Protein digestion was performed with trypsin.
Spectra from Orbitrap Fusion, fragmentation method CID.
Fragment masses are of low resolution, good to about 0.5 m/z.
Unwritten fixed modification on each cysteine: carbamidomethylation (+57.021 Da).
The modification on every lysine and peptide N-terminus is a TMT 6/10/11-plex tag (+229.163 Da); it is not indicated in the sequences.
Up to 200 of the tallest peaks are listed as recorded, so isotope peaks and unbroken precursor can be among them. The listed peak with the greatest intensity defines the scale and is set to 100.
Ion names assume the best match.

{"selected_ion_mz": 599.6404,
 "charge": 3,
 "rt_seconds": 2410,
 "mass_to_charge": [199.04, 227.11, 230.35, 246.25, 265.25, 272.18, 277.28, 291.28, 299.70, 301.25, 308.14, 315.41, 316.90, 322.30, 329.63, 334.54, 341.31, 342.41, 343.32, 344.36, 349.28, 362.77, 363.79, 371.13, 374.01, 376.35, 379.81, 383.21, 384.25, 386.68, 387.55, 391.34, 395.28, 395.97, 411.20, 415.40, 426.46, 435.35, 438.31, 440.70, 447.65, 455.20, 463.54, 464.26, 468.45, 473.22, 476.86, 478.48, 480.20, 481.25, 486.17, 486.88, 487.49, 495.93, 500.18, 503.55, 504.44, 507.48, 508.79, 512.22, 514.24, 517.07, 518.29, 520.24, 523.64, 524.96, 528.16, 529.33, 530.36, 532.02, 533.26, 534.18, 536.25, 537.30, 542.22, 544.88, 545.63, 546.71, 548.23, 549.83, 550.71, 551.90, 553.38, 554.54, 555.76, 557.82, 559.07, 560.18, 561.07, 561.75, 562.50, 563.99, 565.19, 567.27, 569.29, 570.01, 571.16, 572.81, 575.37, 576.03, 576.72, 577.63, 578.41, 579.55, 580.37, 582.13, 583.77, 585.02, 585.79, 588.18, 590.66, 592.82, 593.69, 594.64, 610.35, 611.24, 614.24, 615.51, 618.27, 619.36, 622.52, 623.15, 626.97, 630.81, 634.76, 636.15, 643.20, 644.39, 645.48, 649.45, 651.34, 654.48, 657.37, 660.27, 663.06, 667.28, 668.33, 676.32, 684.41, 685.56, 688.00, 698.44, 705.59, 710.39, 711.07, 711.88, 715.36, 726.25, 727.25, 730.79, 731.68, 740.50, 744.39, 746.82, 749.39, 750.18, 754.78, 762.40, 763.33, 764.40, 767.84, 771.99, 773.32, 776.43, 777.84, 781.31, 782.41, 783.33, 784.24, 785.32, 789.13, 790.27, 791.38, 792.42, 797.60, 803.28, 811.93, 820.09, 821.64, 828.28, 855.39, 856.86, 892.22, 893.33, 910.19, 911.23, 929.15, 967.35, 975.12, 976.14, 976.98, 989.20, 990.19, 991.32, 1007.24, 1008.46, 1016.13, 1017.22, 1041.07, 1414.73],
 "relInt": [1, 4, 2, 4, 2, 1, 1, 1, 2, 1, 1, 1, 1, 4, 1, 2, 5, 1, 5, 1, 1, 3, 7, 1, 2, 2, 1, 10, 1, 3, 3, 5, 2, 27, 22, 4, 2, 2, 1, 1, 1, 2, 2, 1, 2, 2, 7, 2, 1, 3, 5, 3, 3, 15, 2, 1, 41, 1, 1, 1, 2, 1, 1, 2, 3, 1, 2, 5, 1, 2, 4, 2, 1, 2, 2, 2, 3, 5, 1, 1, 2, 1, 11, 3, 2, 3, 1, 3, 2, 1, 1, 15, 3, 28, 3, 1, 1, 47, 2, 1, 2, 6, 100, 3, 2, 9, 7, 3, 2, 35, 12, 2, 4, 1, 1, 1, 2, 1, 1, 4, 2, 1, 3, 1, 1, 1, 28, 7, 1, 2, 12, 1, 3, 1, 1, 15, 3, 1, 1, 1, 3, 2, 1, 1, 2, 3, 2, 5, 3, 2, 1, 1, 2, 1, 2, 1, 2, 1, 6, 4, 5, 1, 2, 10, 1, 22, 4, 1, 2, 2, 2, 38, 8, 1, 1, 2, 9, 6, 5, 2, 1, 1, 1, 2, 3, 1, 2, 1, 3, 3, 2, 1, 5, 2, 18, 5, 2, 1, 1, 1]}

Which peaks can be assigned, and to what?
504.44 y9²⁺, 790.27 b4, 643.20 b3, 781.31 y7, 1007.24 y9, 495.93 y4 or y9-NH3²⁺, 667.28 y6, 651.34 b9²⁺, 553.38 y5, 383.21 y3, 776.43 b11²⁺, 811.93 b12²⁺, 791.38 b4 iso1, 644.39 b3 iso1, 577.63 y10²⁺, 529.33 b2, 343.32 b1, 391.34 y7²⁺, 782.41 y7 iso1, 668.33 y6 iso1, 554.54 y5 iso1, 530.36 b2 iso1, 384.25 y3 iso1

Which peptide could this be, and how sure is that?
LWNM(+15.99)PENNGLHAR (99%)

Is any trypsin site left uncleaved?
Zero.

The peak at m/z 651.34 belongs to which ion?
At m/z 651.34: b9²⁺, corresponding to the first 9 residues (LWNMPENNG), charge 2+.

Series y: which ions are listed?
y3, y5, y6, y7, y9 and y10.

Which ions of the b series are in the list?
b1, b2, b3, b4, b9, b11 and b12.